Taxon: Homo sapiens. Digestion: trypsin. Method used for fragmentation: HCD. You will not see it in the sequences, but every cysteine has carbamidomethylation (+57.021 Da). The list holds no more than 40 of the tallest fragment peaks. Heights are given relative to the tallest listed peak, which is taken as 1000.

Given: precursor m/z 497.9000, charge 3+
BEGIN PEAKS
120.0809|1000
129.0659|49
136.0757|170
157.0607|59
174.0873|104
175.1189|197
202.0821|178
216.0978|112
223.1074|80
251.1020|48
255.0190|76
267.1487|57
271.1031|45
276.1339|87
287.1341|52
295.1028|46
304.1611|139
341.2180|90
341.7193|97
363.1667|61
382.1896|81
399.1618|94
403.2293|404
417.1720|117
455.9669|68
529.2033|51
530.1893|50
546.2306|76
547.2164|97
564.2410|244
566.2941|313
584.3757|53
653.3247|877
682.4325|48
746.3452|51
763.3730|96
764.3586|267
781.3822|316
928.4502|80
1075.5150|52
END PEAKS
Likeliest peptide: NSSQFFQSYVER (very high, 99%)
Mods: none | Molecular formula: C66H94N18O22 | Monoisotopic mass: 1490.6790 Da | Precursor error: -0.6 ppm | Source protein: Cytoskeleton-associated protein 5 (CKAP5, Q14008) | Residues: 1871-1882 | Organism: Homo sapiens | Observed mass: 1490.678 Da
Explained peaks:
175.1189,y1
304.1611,y2
403.2293,y3
566.2941,y4
653.3247,y5
781.3822,y6
928.4502,y7
1075.5150,y8
202.0821,b2
417.1720,b4
564.2410,b5
287.1341,y2-NH3
763.3730,y6-H2O
764.3586,y6-NH3
382.1896,y6-H2O++
271.1031,b3-H2O
399.1618,b4-H2O
546.2306,b5-H2O
547.2164,b5-NH3
174.0873,a2
746.3452,precursor++
216.0978,internal-SQ
223.1074,internal-SY-CO
251.1020,internal-SY
276.1339,internal-QF
363.1667,internal-SQF
120.0809,imm. F
136.0757,imm. Y